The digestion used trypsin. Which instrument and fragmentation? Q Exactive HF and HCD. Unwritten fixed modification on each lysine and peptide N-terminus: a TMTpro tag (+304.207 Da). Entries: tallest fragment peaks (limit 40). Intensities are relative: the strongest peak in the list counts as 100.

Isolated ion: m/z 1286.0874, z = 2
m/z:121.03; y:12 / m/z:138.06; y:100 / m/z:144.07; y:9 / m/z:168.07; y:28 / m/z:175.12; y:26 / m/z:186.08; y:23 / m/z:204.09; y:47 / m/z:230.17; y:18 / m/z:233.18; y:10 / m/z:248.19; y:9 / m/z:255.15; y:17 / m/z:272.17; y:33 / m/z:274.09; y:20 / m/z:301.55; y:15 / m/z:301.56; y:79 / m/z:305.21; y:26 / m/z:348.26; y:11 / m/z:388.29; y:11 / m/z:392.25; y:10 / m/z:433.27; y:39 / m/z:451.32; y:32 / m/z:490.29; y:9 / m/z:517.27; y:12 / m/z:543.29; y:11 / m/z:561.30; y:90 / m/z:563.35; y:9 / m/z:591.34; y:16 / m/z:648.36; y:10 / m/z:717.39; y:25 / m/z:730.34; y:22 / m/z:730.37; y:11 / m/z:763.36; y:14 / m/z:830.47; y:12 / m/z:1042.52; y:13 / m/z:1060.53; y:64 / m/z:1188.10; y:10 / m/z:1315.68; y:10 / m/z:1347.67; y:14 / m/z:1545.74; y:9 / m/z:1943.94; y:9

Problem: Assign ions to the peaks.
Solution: 175.12: y1+ +R | 272.17: y2+ +P | 561.30: y5+ +TST | 763.36: y7+ +SD | 1060.53: y10+ +PSI | 1347.67: y13+ +SSI | 433.27: b1+ +Q | 490.29: b2+ +G | 591.34: b3+ +T | 648.36: b4+ +G | 255.15: y2-NH3+ | 543.29: y5-H2O+ | 1042.52: y10-H2O+ | 1545.74: y15-H3PO4+ | 717.39: b5-H3PO4+ | 830.47: b6-H3PO4+ | 563.35: a3+ | 305.21: whole tag

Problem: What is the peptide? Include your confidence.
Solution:
1. QGTGS[+79.9663]LS[+79.9663]ESSIPSISDTSTPR | 90%

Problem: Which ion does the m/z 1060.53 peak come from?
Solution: The signal at m/z 1060.53 is annotated y10+: the last 10 residues (PSISDTSTPR), charge 1+.

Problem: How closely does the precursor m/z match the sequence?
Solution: The mass error is +5.0 ppm, as the calculated m/z is 1286.0810.

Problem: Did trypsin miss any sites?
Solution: None were missed.

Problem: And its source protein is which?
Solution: Voltage-dependent R-type calcium channel subunit alpha-1E (Cacna1e, Q61290), residues 2093 to 2113.